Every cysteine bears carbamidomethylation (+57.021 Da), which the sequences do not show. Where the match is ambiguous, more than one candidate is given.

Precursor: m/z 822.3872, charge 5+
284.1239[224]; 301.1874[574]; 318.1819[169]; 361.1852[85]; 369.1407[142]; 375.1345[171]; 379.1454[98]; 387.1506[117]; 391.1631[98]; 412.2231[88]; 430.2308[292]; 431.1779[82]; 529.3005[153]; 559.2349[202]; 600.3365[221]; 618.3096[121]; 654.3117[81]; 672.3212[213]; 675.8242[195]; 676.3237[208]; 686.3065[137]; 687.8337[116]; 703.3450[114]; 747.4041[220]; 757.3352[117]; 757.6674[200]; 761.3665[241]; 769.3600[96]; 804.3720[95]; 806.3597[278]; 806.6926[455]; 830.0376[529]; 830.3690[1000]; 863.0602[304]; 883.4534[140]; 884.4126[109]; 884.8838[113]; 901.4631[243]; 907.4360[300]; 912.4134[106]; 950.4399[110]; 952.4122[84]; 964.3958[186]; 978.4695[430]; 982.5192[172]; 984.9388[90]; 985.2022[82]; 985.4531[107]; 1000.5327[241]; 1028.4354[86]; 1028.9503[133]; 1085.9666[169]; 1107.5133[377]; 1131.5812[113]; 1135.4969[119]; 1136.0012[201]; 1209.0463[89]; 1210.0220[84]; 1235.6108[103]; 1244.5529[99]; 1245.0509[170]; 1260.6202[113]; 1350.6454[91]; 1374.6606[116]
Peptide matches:
1. ATEEQLKTVMENFVAFVDKCCAADDKEACFAVEGPK (0.99)
Molecular formula: C176H275N45O60S4
Calculated monoisotopic mass: 4106.8734 Da
Bond coverage: 25 of 35
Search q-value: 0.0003
From protein: Albumin (ALB, P02769)
Protein's organism: Bos taurus
Measured neutral mass: 4106.900 Da
Explained peaks:
- 284.1239: b3-H2O
- 301.1874: y3
- 318.1819: internal-FVA
- 361.1852: internal-NFV
- 369.1407: internal-EEQ-H2O
- 375.1345: internal-MEN
- 379.1454: internal-ACF
- 387.1506: internal-EEQ
- 391.1631: internal-ENF
- 412.2231: y4-H2O
- 430.2308: y4
- 431.1779: b4
- 529.3005: y5
- 559.2349: b5
- 600.3365: y6
- 618.3096: y11^2
- 654.3117: b6-H2O
- 672.3212: b6
- 675.8242: y12^2
- 676.3237: y12^2 isotope
- 687.8337: b12^2
- 747.4041: y7
- 757.3352: y20^3
- 757.6674: y20^3 isotope
- 761.3665: b13^2
- 804.3720: y15^2
- 806.3597: y21^3
- 806.6926: y21^3 isotope
- 830.0376: y22^3
- 830.3690: y22^3 isotope
- 863.0602: y23^3
- 883.4534: b8-H2O
- 901.4631: b8
- 907.4360: y8
- 964.3958: y17^2
- 978.4695: y9
- 982.5192: b9-H2O
- 1000.5327: b9
- 1085.9666: y19^2
- 1107.5133: y10
- 1131.5812: b10
- 1135.4969: y20^2
- 1136.0012: y20^2 isotope
- 1235.6108: y11
- 1244.5529: y22^2
- 1245.0509: y22^2 isotope
- 1260.6202: b11
- 1350.6454: y12
- 1374.6606: b12

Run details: Material from Bos taurus was analysed. For digestion, trypsin was used. Instrument: Q Exactive, HCD.